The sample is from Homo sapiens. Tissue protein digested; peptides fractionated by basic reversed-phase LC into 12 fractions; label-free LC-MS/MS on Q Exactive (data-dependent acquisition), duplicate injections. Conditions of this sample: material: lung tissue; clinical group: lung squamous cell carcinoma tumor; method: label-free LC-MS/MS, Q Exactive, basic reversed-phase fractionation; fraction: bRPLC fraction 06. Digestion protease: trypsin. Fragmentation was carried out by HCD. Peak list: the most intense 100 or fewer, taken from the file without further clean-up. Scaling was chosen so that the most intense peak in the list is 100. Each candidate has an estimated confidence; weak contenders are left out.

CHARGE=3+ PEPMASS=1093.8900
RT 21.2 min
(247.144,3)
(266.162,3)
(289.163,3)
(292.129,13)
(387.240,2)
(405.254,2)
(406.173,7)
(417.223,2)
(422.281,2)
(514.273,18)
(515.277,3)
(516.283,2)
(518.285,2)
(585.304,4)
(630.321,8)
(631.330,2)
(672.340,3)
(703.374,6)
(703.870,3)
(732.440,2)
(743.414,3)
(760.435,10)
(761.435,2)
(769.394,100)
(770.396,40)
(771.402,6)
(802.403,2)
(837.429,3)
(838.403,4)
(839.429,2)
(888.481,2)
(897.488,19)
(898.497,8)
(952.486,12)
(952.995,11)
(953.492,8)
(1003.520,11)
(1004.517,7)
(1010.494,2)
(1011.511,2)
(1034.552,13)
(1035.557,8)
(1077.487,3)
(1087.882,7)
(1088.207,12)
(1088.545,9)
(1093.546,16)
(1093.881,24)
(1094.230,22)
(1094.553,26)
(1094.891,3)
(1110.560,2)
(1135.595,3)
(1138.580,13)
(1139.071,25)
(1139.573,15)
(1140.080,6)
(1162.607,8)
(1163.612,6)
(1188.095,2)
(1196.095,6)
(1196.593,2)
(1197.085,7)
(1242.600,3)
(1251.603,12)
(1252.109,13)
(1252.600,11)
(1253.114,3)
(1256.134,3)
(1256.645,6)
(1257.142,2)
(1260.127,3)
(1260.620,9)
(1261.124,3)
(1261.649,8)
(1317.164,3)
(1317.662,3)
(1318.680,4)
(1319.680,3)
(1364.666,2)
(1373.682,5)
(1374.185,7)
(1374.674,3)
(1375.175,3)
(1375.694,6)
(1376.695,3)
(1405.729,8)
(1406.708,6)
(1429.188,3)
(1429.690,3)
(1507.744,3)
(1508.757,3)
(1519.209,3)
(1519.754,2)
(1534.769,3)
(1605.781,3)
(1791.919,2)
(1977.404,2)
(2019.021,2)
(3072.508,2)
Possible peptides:
#1 KIYQNIQDGSLDLNAAESGVQHKPSAPQGGR selected as M+1 - fairly high, 90%
PTMs: none | Formula: C139H224N44O48 | Monoisotopic mass: 3277.6440 Da | Order taken from the database: K1-Y3, N5-I6, G9-L11, L13-A15, G19-V20, G29-R31
Fragment assignments: int. HK (266.162), y3+ (289.163), int. YQ (292.129), b3-H2O+ (387.240), b3+ (405.254), int. YQN (406.173), y4+ (417.223), y5+ (514.273), y5+ isotope (515.277), y6+ (585.304), b5-NH3+ (630.321), b5-NH3+ isotope (631.330), y7+ (672.340), y14++ (703.374), y14++ isotope (703.870), a6+ (732.440), b6-NH3+ (743.414), b6+ (760.435), b6+ isotope (761.435), y8+ (769.394), y8+ isotope (770.396), y8+ 2nd isotope (771.402), b15++ (837.429), b7+ (888.481), y9+ (897.488), y9+ isotope (898.497), y19++ (952.486), y19++ isotope (952.995), y19++ 2nd isotope (953.492), b8+ (1003.520), b8+ isotope (1004.517), y10+ (1034.552), y10+ isotope (1035.557), p-NH3+++ (1087.882), p-NH3+++ isotope (1088.207), p-NH3+++ 2nd isotope (1088.545), y23++ (1138.580), y11+ (1162.607), y11+ isotope (1163.612), y24++ (1196.095), y24++ isotope (1196.593), y25-NH3++ (1251.603), y25-NH3++ isotope (1252.109), y25-NH3++ 2nd isotope (1252.600), y25++ (1260.127), y25++ isotope (1260.620), y25++ 2nd isotope (1261.124), y13+ (1318.680), y13+ isotope (1319.680), y27-H2O++ (1364.666), y27++ (1373.682), y27++ isotope (1374.185), b12+ (1375.694), b12+ isotope (1376.695), y14+ (1405.729), y28-NH3++ (1429.188), y28-NH3++ isotope (1429.690), y15+ (1534.769), y16+ (1605.781), y20+ (2019.021)